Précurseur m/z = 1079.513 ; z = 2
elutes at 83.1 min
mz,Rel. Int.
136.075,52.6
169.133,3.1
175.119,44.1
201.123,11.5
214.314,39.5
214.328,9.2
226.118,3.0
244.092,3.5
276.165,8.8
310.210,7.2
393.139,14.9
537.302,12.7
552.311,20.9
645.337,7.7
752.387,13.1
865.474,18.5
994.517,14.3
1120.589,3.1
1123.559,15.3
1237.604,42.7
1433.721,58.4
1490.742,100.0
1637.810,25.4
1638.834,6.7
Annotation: y1 +R at 175.119; y2 +T at 276.165; y4 +YI at 552.311; y6 +AE at 752.387; y7 +L at 865.474; y8 +E at 994.517; y9 +E at 1123.559; y10 +N at 1237.604; y12 +PV at 1433.721; y13 +G at 1490.742; y14 +F at 1637.810; b4 at 393.139; internal DQ at 244.092; imm(Y) at 136.075
Likeliest peptide: GGYDQFGPVNEELAEYITR (99%)
Modifications: none; Calculated monoisotopic mass: 2157.0015 Da; Intensity explained: 81%; Residues whose order the peaks leave open: G1-D4, P8-V9, A14-E15, Y16-I17

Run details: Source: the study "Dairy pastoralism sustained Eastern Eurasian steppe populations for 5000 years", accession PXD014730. Enzyme used for proteolysis: trypsin. Measurements were performed with Q Exactive as the instrument.